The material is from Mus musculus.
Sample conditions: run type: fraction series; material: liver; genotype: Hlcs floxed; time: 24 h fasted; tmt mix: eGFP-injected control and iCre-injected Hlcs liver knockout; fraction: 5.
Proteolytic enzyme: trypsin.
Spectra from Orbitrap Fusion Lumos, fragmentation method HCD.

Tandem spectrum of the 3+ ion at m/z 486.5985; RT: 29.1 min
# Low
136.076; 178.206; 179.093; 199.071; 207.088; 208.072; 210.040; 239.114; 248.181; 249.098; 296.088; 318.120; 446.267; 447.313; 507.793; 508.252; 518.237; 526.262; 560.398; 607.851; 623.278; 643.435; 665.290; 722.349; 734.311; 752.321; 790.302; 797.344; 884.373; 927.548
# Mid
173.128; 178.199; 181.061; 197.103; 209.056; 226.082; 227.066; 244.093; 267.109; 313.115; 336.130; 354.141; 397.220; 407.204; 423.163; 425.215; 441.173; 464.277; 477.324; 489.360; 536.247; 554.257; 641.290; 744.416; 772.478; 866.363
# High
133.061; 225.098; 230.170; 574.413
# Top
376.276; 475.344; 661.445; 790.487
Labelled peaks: y(1) at 376.28, y(2) at 475.34, y(4) at 661.45, y(5) at 790.49, int(SH) at 225.10, y(3) at 574.41, intact tag at 230.17, int(SHE) at 354.14, b(2) at 244.09, b(2)-NH3 at 227.07, int(HE) at 267.11, y(5)-H2O at 772.48, y(6)++ at 464.28, b(2)-H2O at 226.08, b(8)-H2O at 866.36, int(SHE-H2O) at 336.13, int(SH-CO) at 197.10, int(SLSH) at 425.22, int(SHES) at 441.17, b(3)-H2O at 313.12, y(9)++ at 607.85, int(HE-CO) at 239.11, b(8) at 884.37, y(6) at 927.55, y(7)++ at 507.79, int(SH-H2O) at 207.09, int(HE-H2O) at 249.10, y(4)-H2O at 643.44, b(7) at 797.34
Top hit: DQSLSHESVVK[TMT6plex]
Estimated confidence: very strong
Mass error: +0.8 ppm; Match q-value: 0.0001; Source protein: Zinc finger ZZ-type and EF-hand domain-containing protein 1 (Zzef1, Q5SSH7); Position in protein: 1564-1574; Organism: Mus musculus